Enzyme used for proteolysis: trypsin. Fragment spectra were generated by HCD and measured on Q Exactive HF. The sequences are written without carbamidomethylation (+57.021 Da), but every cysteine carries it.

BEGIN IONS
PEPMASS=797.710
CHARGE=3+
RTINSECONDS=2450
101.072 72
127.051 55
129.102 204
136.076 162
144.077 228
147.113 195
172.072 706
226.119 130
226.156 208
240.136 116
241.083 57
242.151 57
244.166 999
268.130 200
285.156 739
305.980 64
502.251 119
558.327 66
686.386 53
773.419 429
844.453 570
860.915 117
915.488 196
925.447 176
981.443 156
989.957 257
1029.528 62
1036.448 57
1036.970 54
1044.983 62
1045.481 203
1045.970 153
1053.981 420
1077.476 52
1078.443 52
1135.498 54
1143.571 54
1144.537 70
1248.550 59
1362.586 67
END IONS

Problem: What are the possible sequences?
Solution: NGLQEEEREYNNAASQNSLPK
Reliability: very high
Runners-up: none

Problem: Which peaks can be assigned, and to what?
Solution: y1 at 147.113, y2 at 244.166, y5 at 558.327, y6 at 686.386, y7 at 773.419, y8 at 844.453, y9 at 915.488, y10 at 1029.528, y11 at 1143.571, y15++ at 860.915, y16++ at 925.447, y17++ at 989.957, y18++ at 1053.981, b2 at 172.072, b3 at 285.156, b10 at 1248.550, b11 at 1362.586, y1-H2O at 129.102, y2-H2O at 226.156, y17-NH3++ at 981.443, y18-H2O++ at 1044.983, y18-NH3++ at 1045.481, b3-NH3 at 268.130, a2 at 144.077, internal LQ at 242.151, immonium Q at 101.072, immonium Y at 136.076

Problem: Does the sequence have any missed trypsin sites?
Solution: 1, located after R8.

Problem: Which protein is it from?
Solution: DUF3298 domain-containing protein (CD630_35800, Q181I4), residues 69 to 89.

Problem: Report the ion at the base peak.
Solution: The peak at m/z 244.166 belongs to y2, i.e. the last 2 residues (PK), charge 1+.